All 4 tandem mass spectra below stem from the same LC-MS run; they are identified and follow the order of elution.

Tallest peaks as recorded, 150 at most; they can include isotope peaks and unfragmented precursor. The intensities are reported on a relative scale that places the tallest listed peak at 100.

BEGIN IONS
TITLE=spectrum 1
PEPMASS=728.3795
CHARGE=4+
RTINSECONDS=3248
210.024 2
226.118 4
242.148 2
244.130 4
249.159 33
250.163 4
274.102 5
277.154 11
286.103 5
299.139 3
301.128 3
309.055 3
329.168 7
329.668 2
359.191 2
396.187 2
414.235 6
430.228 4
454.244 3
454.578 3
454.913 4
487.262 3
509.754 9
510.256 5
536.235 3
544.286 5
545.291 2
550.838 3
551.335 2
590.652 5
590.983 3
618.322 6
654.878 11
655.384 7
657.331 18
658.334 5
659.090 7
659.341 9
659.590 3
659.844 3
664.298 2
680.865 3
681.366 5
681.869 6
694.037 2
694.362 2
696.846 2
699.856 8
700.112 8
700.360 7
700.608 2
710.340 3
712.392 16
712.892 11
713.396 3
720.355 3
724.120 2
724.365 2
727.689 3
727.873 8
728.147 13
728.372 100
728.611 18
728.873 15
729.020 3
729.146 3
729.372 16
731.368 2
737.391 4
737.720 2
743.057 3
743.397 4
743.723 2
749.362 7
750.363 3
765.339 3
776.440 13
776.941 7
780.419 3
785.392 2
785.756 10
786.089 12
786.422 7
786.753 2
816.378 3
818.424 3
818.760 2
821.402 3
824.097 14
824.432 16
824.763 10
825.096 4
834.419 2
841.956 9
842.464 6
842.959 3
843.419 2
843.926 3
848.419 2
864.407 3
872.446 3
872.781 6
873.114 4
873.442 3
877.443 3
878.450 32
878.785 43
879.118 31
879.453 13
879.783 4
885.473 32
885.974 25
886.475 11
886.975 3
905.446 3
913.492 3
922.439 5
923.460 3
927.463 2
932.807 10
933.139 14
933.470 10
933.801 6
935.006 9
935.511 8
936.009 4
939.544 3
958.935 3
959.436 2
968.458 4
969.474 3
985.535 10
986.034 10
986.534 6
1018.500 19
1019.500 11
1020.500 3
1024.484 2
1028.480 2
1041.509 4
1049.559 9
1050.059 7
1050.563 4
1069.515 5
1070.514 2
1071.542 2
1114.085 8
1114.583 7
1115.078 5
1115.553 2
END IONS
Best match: LYYDKEQTVSMKDNVRPLQQLGQR isolated at M+1
Confidence: 0.90
Backbone bonds with an ion: 14 of 23 | Precursor neutral mass: 2909.489 Da (M+1 peak) | Residues the ladder does not order: N14-R16, P17-R24
Peak annotations: 242.148: LQ internal | 244.130: DK internal | 249.159: a2+ | 250.163: a2+ isotope | 277.154: b2+ | 536.235: YDKE internal | 590.652: y15+++ | 590.983: y15+++ isotope | 618.322: y21++++ | 654.878: y11++ | 655.384: y11++ isotope | 659.090: y22++++ | 659.341: y22++++ isotope | 659.590: y22++++ 2nd isotope | 659.844: y22++++ 3rd isotope | 699.856: y23++++ | 700.112: y23++++ isotope | 700.360: y23++++ 2nd isotope | 700.608: y23++++ 3rd isotope | 712.392: y12++ | 712.892: y12++ isotope | 713.396: y12++ 2nd isotope | 743.057: y19+++ | 743.397: y19+++ isotope | 776.440: y13++ | 776.941: y13++ isotope | 785.756: y20+++ | 786.089: y20+++ isotope | 786.422: y20+++ 2nd isotope | 786.753: y20+++ 3rd isotope | 824.097: y21+++ | 824.432: y21+++ isotope | 824.763: y21+++ 2nd isotope | 825.096: y21+++ 3rd isotope | 841.956: y14++ | 842.464: y14++ isotope | 842.959: y14++ 2nd isotope | 878.450: y22+++ | 878.785: y22+++ isotope | 879.118: y22+++ 2nd isotope | 879.453: y22+++ 3rd isotope | 885.473: y15++ | 885.974: y15++ isotope | 886.475: y15++ 2nd isotope | 886.975: y15++ 3rd isotope | 922.439: b7-H2O+ | 932.807: y23+++ | 933.139: y23+++ isotope | 933.470: y23+++ 2nd isotope | 933.801: y23+++ 3rd isotope | 935.006: y16++ | 935.511: y16++ isotope | 936.009: y16++ 2nd isotope | 939.544: y8+ | 985.535: y17++ | 986.034: y17++ isotope | 986.534: y17++ 2nd isotope | 1049.559: y18++ | 1050.059: y18++ isotope | 1050.563: y18++ 2nd isotope | 1114.085: y19++ | 1114.583: y19++ isotope | 1115.078: y19++ 2nd isotope

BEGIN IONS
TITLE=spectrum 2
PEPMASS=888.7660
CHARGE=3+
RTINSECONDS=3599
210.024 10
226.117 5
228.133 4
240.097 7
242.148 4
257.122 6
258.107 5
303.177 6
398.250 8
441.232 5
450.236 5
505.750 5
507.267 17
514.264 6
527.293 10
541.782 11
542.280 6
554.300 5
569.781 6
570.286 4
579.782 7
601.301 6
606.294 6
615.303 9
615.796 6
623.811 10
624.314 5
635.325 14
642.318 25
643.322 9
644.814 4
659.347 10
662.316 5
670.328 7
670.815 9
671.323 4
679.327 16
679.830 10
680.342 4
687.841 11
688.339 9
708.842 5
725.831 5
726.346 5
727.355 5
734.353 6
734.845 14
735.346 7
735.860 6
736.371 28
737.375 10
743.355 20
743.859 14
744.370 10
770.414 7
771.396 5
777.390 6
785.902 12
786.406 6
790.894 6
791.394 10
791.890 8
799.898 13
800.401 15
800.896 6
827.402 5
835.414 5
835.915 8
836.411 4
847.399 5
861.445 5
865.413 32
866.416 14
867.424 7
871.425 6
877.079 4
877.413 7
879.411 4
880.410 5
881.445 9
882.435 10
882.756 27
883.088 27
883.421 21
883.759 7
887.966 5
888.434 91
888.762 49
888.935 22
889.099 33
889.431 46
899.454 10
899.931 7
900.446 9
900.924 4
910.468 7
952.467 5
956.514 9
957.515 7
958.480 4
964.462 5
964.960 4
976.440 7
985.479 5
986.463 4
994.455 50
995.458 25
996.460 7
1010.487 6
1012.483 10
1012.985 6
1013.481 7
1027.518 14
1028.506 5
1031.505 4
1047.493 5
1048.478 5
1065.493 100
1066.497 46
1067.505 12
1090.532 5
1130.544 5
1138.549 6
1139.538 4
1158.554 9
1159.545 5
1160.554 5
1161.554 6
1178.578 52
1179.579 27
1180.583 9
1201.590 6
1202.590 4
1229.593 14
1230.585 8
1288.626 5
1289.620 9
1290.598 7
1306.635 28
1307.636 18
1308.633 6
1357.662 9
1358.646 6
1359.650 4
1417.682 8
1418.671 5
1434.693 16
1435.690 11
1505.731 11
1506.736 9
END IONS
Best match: RLQEDKEQMAQQLAEETQGFQR isolated at M+1
Confidence: 0.90
Backbone bonds with an ion: 17 of 21 | Precursor neutral mass: 2663.276 Da (M+1 peak) | Residues the ladder does not order: R1-Q3, G19-F20, Q21-R22
Peak annotations: 240.097: QE-H2O internal | 242.148: LQ internal | 257.122: QQ internal | 258.107: QE internal | 303.177: y2+ | 398.250: b3+ | 450.236: b7++ | 505.750: b8-NH3++ | 507.267: y4+ | 514.264: b8++ | 527.293: b4+ | 579.782: b9++ | 606.294: b10-H2O++ | 615.303: b10++ | 635.325: y5+ | 642.318: b5+ | 643.322: b5+ isotope | 644.814: y11-H2O++ | 670.328: b11-H2O++ | 670.815: b11-NH3++ | 679.327: b11++ | 679.830: b11++ isotope | 708.842: y12-H2O++ | 734.353: b12-H2O++ | 734.845: b12-NH3++ | 735.346: b12-NH3++ isotope | 736.371: y6+ | 737.375: y6+ isotope | 743.355: b12++ | 743.859: b12++ isotope | 744.370: y13-H2O++ | 770.414: b6+ | 790.894: b13-H2O++ | 791.394: b13-NH3++ | 791.890: b13-NH3++ isotope | 799.898: b13++ | 800.401: b13++ isotope | 800.896: b13++ 2nd isotope | 835.414: b14++ | 835.915: b14++ isotope | 836.411: b14++ 2nd isotope | 847.399: y7-H2O+ | 865.413: y7+ | 866.416: y7+ isotope | 867.424: y7+ 2nd isotope | 881.445: b7-H2O+ | 882.435: prec-H2O+++ | 882.756: prec-NH3+++ | 883.088: prec-NH3+++ isotope | 883.421: prec-NH3+++ 2nd isotope | 883.759: prec-NH3+++ 3rd isotope | 888.434: prec+++ | 888.762: prec+++ isotope | 889.099: prec+++ 2nd isotope | 889.431: prec+++ 3rd isotope | 899.454: b7+ | 899.931: b15++ | 964.462: b16++ | 964.960: b16++ isotope | 976.440: y8-H2O+ | 994.455: y8+ | 995.458: y8+ isotope | 996.460: y8+ 2nd isotope | 1010.487: b8-NH3+ | 1027.518: b8+ | 1065.493: y9+ | 1066.497: y9+ isotope | 1067.505: y9+ 2nd isotope | 1158.554: b9+ | 1161.554: y10-NH3+ | 1178.578: y10+ | 1179.579: y10+ isotope | 1180.583: y10+ 2nd isotope | 1201.590: a10+ | 1202.590: a10+ isotope | 1229.593: b10+ | 1288.626: y11-H2O+ | 1289.620: y11-NH3+ | 1306.635: y11+ | 1307.636: y11+ isotope | 1308.633: y11+ 2nd isotope | 1434.693: y12+ | 1435.690: y12+ isotope | 1505.731: y13+ | 1506.736: y13+ isotope

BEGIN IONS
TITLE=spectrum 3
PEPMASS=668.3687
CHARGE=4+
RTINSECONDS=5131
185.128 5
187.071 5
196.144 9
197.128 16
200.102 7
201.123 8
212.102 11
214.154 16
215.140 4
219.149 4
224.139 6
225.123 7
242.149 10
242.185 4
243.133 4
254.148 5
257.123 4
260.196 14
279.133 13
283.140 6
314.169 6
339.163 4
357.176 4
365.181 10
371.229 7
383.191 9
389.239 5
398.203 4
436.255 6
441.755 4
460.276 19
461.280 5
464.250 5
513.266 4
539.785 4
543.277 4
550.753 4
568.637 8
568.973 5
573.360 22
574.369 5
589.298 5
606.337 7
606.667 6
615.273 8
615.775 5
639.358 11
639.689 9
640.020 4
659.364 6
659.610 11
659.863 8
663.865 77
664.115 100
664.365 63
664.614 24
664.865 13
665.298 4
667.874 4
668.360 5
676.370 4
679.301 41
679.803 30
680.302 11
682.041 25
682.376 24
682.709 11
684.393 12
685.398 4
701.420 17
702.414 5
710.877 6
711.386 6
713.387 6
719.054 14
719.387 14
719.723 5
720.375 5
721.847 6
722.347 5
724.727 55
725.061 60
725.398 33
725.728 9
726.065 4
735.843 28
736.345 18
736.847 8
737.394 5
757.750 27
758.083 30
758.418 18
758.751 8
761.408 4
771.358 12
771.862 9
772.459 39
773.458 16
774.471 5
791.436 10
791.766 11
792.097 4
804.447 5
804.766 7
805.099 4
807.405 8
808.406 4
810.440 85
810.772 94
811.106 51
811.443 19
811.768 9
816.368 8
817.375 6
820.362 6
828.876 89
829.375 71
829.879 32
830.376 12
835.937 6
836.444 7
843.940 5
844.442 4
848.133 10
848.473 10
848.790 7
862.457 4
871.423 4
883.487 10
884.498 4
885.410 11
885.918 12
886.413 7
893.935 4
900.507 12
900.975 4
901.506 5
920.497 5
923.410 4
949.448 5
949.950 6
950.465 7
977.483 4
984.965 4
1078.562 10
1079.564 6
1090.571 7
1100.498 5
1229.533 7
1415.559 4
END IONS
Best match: QLGTVQQVISERVTQLTREELSR
Confidence: 0.90
Backbone bonds with an ion: 9 of 22 | Precursor neutral mass: 2669.446 Da | Residues the ladder does not order: S10-R23
Peak annotations: 214.154: a2+ | 224.139: b2-H2O+ | 225.123: b2-NH3+ | 242.149: b2+ | 371.229: LGTV internal | 383.191: b4-NH3+ | 568.637: y14+++ | 568.973: y14+++ isotope | 606.337: y15+++ | 606.667: y15+++ isotope | 639.358: y16+++ | 639.689: y16+++ isotope | 640.020: y16+++ 2nd isotope | 663.865: prec-H2O++++ | 664.115: prec-NH3++++ | 664.365: prec-NH3++++ isotope | 664.614: prec-NH3++++ 2nd isotope | 664.865: prec-NH3++++ 3rd isotope | 682.041: y17+++ | 682.376: y17+++ isotope | 682.709: y17+++ 2nd isotope | 724.727: y18+++ | 725.061: y18+++ isotope | 725.398: y18+++ 2nd isotope | 725.728: y18+++ 3rd isotope | 737.394: b7-H2O+ | 757.750: y19+++ | 758.083: y19+++ isotope | 758.418: y19+++ 2nd isotope | 758.751: y19+++ 3rd isotope | 791.436: y20+++ | 791.766: y20+++ isotope | 792.097: y20+++ 2nd isotope | 810.440: y21+++ | 810.772: y21+++ isotope | 811.106: y21+++ 2nd isotope | 811.443: y21+++ 3rd isotope | 843.940: y14-NH3++ | 844.442: y14-NH3++ isotope | 848.133: y22+++ | 848.473: y22+++ isotope

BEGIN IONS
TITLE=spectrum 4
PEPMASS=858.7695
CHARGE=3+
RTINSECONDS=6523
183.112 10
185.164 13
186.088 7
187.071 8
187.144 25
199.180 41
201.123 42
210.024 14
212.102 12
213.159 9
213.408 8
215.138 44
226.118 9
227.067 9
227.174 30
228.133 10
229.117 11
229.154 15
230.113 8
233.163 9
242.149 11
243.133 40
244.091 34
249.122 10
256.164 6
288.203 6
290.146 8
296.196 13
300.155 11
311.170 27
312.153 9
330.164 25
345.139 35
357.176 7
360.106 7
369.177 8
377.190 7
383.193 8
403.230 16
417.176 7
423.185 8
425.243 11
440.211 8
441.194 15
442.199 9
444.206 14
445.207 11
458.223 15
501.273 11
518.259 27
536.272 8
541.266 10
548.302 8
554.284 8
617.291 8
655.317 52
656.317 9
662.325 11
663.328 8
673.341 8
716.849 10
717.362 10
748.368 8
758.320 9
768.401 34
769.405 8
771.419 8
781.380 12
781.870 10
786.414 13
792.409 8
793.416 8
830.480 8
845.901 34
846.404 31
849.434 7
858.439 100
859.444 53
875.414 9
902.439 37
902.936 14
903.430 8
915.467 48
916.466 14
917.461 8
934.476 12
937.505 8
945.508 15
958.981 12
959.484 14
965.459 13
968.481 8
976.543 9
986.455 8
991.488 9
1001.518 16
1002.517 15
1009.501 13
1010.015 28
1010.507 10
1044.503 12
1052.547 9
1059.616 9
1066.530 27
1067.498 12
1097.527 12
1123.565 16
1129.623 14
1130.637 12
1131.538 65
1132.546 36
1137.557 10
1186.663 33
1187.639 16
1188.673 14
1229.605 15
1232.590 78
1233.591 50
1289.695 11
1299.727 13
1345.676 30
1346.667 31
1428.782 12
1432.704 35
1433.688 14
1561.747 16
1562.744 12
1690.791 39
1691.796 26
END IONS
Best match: VTQN[+0.9840]LTLIEESLTSEFIHDIDR
Confidence: 0.85
Close rivals: VTQ[+0.9840]NLTLIEESLTSEFIHDIDR 0.15
Backbone bonds with an ion: 19 of 21 | Precursor neutral mass: 2573.287 Da | Residues the ladder does not order: V1-T2, D21-R22
Peak annotations, assuming the first: 183.112: b2-H2O+ | 187.144: LT-CO internal | 199.180: LI-CO internal | 201.123: b2+ | 212.102: TQ-H2O internal | 215.138: LT internal | 227.174: LI internal | 229.117: N[+0.9840]L internal | 230.113: TQ internal | 243.133: IE internal | 244.091: QN[+0.9840] internal | 290.146: y2+ | 311.170: b3-H2O+ | 312.153: b3-NH3+ | 330.164: N[+0.9840]LT internal | 345.139: TQN[+0.9840] internal | 357.176: QN[+0.9840]L internal | 403.230: y3+ | 444.206: b4+ | 458.223: TQN[+0.9840]L internal | 518.259: y4+ | 655.317: y5+ | 656.317: y5+ isotope | 673.341: y11++ | 716.849: y12++ | 768.401: y6+ | 769.405: y6+ isotope | 771.419: b7+ | 781.380: y13++ | 845.901: y14++ | 846.404: y14++ isotope | 902.439: y15++ | 902.936: y15++ isotope | 903.430: y15++ 2nd isotope | 915.467: y7+ | 916.466: y7+ isotope | 917.461: y7+ 2nd isotope | 958.981: y16++ | 959.484: y16++ isotope | 1009.501: y17++ | 1044.503: y8+ | 1123.565: y19++ | 1131.538: y9+ | 1132.546: y9+ isotope | 1229.605: b11+ | 1232.590: y10+ | 1233.591: y10+ isotope | 1345.676: y11+ | 1432.704: y12+ | 1561.747: y13+ | 1562.744: y13+ isotope | 1690.791: y14+ | 1691.796: y14+ isotope

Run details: Source species: Homo sapiens. Proteomic comparison of early stage (IA/IB) lung adenocarcinoma tumor tissue with matched adjacent non-malignant lung tissue from current or former smokers, 38 paired samples. Each sample was analysed in triplicate LC-MS/MS runs in randomized blocks; proteins were related to clinicopathological variables and survival. The sample: material: lung tissue; clinical group: adjacent non-malignant lung tissue; method: nanoLC-MS/MS, Q Exactive Plus, data-dependent, label-free. Proteins were cut into peptides with trypsin. Fragmentation method: HCD.